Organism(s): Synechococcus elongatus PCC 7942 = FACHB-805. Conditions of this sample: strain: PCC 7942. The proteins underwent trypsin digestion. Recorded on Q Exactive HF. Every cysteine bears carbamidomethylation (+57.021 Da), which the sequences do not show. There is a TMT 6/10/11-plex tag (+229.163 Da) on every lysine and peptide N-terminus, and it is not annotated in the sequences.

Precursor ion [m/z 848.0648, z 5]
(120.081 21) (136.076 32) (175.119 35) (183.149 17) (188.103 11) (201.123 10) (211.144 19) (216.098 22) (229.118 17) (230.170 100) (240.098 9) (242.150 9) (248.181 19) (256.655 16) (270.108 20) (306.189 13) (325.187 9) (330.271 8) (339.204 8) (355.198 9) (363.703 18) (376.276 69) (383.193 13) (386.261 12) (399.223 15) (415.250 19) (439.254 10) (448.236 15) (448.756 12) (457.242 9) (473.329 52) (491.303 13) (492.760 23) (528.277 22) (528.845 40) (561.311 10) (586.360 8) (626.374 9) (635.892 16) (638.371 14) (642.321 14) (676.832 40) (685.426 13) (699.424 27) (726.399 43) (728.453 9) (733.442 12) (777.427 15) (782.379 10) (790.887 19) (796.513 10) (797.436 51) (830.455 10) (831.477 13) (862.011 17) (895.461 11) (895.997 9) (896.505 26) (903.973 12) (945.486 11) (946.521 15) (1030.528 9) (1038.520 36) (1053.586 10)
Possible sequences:
- AGGPVDAVVEQLKPLLDPGDLIIDGGNSLFTDTERR (prob. 0.90)
Modified residues: only the fixed ones
Formula: C181[13C]8H309N47[15N]2O60
Calculated monoisotopic mass: 4235.2843 Da
Explained intensity: 42%
Backbone bonds with an ion: 11 of 35
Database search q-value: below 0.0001
Precursor neutral mass: 4235.288 Da
Peak assignments: 175.119: y1+, 561.311: y4+, 676.832: y12++, 790.887: y14++, 903.973: y16++, 1038.520: y19++, 415.250: b3+, 726.399: b6+, 797.436: b7+, 896.505: b8+, 862.011: b13++, 782.379: y14-NH3++, 895.461: y16-NH3++, 270.108: int DPG, 383.193: int PVDA, 399.223: int AVVE, 439.254: int PLLD, 728.453: int EQLK, 120.081: Imm-F, 230.170: tag ion